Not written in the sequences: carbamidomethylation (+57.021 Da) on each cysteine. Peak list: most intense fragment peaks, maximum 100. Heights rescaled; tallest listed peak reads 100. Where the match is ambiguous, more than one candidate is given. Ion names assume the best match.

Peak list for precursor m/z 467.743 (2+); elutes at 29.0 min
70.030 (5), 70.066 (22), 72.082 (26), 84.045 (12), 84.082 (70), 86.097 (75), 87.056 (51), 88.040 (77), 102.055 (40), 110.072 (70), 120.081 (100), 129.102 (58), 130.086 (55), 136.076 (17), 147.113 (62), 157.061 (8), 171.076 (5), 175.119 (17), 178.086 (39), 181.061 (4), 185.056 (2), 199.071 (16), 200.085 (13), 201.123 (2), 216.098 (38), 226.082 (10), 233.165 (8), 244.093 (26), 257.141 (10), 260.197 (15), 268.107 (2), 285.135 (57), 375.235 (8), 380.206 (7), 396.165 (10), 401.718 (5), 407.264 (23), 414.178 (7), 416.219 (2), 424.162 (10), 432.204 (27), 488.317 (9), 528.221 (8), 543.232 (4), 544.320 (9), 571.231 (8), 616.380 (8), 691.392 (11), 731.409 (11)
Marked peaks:
y1 +K	147.113
y2 +L	260.197
y3 +F	407.264
y4 +H	544.320
y5 +F	691.392
b2 +NE	244.093
b4 +FH	528.221
y1-H2O	129.102
y1-NH3	130.086
y6-H2O^2+	401.718
b2-H2O	226.082
a1	87.056
a2	216.098
internal FH-CO	257.141
internal FH	285.135
internal EFH-H2O	396.165
internal EFH	414.178
internal FHF	432.204
Imm-E-H2O	84.045
Imm-K-NH3	84.082
Imm-L/I	86.097
Imm-E	102.055
Imm-H	110.072
Imm-F	120.081
Best hit: NEFHFLK (99%)
PTMs: none | Monoisotopic mass: 933.4709 Da | Share of listed intensity explained: 72% | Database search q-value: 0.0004 | Protein match: NAD-specific glutamate dehydrogenase (LMXM_15_1010, E9AQA0) | Protein positions: 754-760 | Measured neutral mass: 933.471 Da

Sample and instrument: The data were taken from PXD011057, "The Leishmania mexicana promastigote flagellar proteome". The sample under study is from Leishmania mexicana MHOM/GT/2001/U1103. Peptides were produced with trypsin as the protease. These spectra were measured on Q Exactive.